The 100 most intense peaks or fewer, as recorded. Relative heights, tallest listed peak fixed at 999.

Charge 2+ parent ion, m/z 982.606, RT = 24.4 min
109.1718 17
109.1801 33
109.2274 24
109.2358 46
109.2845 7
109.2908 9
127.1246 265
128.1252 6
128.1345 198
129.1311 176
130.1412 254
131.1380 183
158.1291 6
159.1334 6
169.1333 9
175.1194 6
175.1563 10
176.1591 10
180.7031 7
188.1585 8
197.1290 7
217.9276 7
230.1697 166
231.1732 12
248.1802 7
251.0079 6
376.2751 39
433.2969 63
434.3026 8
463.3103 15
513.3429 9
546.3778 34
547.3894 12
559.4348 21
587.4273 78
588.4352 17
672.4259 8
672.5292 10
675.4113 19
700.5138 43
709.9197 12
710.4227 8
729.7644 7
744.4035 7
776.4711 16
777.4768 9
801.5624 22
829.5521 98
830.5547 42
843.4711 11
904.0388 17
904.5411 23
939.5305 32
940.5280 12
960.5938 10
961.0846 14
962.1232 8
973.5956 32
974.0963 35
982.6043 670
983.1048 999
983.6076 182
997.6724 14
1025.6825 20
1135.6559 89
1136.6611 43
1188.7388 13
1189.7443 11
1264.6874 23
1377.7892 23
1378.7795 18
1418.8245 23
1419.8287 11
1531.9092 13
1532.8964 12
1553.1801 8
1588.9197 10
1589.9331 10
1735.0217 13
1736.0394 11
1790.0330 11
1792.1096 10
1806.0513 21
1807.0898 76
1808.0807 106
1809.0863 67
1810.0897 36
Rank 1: (+229.16)-K(+229.16)LEPVYTELGK(+229.16) (99%)
Bonds covered: 9 of 10
Neutral mass: 1963.197 Da
Peak annotations: 983.1048 [precursor(2+) 13C]; 982.6043 [precursor(2+)]; 127.1246 [reporter]; 130.1412 [reporter]; 128.1345 [reporter]; 131.1380 [reporter]; 983.6076 [precursor(2+) 13C2]; 129.1311 [reporter]; 230.1697 [tag ion]; 829.5521 [b3]; 1135.6559 [y8]; 587.4273 [b1]; 433.2969 [y2]; 1136.6611 [y8 13C]; 700.5138 [b2]; 830.5547 [b3 13C]; 376.2751 [y1]; 974.0963 [precursor-18(2+) 13C]; 546.3778 [y3]; 939.5305 [y6]; 973.5956 [precursor-18(2+)]; 1264.6874 [y9]; 1377.7892 [y10]; 1418.8245 [b8]; 801.5624 [a3]; 559.4348 [a1]; 1025.6825 [b5]; 675.4113 [y4]; 588.4352 [b1 13C]; 776.4711 [y5]; 1188.7388 [b6]; 1531.9092 [b9]; 940.5280 [y6 13C]; 231.1732 [tag ion 13C]; 709.9197 [b8(2+)]; 1189.7443 [b6 13C]; 1419.8287 [b8 13C]; 1588.9197 [b10]; 1589.9331 [b10 13C]; 672.5292 [a2]; 513.3429 [b5(2+)]; 169.1333 [int(PV-28)]; 777.4768 [y5 13C]; 710.4227 [b8(2+) 13C]; 434.3026 [y2 13C]; 197.1290 [int(PV)]; 128.1252 [reporter]

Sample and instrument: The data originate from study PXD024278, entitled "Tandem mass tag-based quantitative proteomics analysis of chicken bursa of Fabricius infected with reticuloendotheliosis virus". Origin (species): Gallus gallus. Sample conditions: strain: specific-pathogen-free chicken; material: bursa of Fabricius; fraction: 5. The protease here was trypsin. Instrument: Q Exactive Plus; fragmentation: HCD.